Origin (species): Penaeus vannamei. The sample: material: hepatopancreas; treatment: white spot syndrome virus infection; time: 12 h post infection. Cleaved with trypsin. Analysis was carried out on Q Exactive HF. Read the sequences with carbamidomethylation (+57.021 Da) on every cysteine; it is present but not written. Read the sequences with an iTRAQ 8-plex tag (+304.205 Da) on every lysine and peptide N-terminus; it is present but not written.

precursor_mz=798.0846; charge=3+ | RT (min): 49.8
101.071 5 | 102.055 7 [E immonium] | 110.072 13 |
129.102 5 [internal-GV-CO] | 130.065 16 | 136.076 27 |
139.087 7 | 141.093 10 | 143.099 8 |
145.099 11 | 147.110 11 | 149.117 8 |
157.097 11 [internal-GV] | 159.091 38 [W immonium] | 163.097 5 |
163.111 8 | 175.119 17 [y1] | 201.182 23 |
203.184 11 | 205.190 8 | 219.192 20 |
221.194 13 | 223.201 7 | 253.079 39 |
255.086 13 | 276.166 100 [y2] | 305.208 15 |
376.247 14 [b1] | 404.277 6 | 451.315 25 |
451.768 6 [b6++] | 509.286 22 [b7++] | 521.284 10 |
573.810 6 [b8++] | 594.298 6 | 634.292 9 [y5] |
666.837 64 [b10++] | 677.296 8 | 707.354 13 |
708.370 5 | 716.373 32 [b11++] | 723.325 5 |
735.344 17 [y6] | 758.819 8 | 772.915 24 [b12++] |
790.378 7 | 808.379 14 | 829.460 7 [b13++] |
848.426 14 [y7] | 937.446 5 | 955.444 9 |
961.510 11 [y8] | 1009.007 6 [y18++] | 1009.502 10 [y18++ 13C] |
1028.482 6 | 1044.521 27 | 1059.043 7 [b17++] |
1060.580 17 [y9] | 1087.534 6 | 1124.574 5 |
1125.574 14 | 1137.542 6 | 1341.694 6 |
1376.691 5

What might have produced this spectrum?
{"AGVVRDDEADVLLTGWN[Deamidated]TR": "98%"}

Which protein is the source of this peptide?
Prophenoloxidase-1 (C7M84_021009, A0A3R7LRU7), residues 479 to 497; the same sequence is also encoded elsewhere (other genes: 3).

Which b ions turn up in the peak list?
b1, b6, b7, b8, b10, b11, b12, b13 and b17.